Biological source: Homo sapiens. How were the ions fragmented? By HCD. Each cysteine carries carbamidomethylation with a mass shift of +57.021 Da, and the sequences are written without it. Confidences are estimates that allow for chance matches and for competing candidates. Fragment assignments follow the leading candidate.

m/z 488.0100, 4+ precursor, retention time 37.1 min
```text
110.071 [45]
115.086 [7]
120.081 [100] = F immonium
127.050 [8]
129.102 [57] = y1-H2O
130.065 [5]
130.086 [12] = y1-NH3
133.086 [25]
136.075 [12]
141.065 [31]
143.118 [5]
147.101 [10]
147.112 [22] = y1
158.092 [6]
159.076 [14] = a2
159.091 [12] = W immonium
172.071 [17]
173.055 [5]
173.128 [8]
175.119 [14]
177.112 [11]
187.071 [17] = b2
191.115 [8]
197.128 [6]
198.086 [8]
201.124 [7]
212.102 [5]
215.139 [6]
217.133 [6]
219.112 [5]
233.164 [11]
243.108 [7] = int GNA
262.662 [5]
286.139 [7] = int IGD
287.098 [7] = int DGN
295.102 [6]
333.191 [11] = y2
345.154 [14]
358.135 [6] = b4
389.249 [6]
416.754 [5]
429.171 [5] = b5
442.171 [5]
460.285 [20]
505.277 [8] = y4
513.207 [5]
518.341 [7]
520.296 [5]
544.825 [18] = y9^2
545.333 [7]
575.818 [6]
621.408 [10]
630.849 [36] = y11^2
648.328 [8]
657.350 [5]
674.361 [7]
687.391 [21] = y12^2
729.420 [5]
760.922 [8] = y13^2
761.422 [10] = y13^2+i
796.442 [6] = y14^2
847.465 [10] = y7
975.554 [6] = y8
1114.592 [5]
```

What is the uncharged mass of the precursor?
Neutral mass = 4 × (m/z − 1.00728) = 1948.011 Da.

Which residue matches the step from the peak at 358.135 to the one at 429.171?
The observed gap, 71.036, agrees with the residue mass of alanine (A), 71.037.

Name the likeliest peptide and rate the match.
ADGNAFIGDIKDKVTAWK [0.99]

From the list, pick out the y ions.
y1, y2, y4, y7, y8, y9, y11, y12, y13 and y14.

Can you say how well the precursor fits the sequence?
Calculated m/z 488.0086 implies an error of +2.8 ppm.

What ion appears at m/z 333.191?
m/z 333.191 is assigned as y2, that is, the last 2 residues (WK), charge 1+.